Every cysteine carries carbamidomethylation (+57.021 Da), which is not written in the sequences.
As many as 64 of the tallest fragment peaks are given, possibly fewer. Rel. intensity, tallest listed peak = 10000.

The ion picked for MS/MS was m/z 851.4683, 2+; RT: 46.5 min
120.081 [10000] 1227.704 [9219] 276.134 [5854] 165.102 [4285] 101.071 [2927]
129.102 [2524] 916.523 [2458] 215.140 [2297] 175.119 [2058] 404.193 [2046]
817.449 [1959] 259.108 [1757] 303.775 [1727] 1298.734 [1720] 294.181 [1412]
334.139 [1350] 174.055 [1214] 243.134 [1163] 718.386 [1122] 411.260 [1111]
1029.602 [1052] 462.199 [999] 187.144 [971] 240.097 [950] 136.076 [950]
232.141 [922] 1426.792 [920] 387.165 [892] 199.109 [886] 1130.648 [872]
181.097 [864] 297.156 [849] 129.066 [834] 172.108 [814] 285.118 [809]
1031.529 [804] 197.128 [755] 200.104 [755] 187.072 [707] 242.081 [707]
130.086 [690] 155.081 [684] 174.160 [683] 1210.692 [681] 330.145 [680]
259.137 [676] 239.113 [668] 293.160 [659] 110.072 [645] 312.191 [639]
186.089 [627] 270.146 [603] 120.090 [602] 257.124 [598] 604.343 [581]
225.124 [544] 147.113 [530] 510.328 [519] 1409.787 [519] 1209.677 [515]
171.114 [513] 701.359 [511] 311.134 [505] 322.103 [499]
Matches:
- FQQAPTIVVNSAGITR, 0.99
Modifications: none; Theoretical neutral mass: 1700.9210 Da; Matched intensity: 70%; Bonds covered: 11 of 15; Neutral mass: 1700.922 Da
Explained peaks: 120.081 (immonium F) | 1227.704 (y12+) | 276.134 (b2+) | 101.071 (immonium Q) | 916.523 (y9+) | 215.140 (int TI) | 175.119 (y1+) | 404.193 (b3+) | 817.449 (y8+) | 259.108 (b2-NH3+) | 1298.734 (y13+) | 294.181 (int PTI-H2O) | 718.386 (y7+) | 411.260 (int PTIV) | 1029.602 (y10+) | 187.144 (int TI-CO) | 1426.792 (b14+) | 387.165 (b3-NH3+) | 199.109 (int PT) | 1130.648 (y11+) | 181.097 (int PT-H2O) | 297.156 (int QAP) | 129.066 (int AG) | 172.108 (int QA-CO) | 197.128 (int TI-H2O) | 200.104 (int QA) | 1210.692 (y12-NH3+) | 259.137 (y2-NH3+) | 312.191 (int PTI) | 270.146 (int APT) | 257.124 (int QQ) | 604.343 (y6+) | 510.328 (int PTIVV) | 1409.787 (y14-NH3+) | 1209.677 (y12-H2O+) | 171.114 (int GI) | 701.359 (y7-NH3+)

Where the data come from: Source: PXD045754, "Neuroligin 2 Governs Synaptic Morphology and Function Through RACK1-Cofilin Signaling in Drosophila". This one is from Drosophila melanogaster. Recorded for this sample: extract: affinity pull-down. enzyme=trypsin. Data were collected with HCD fragmentation on Q Exactive.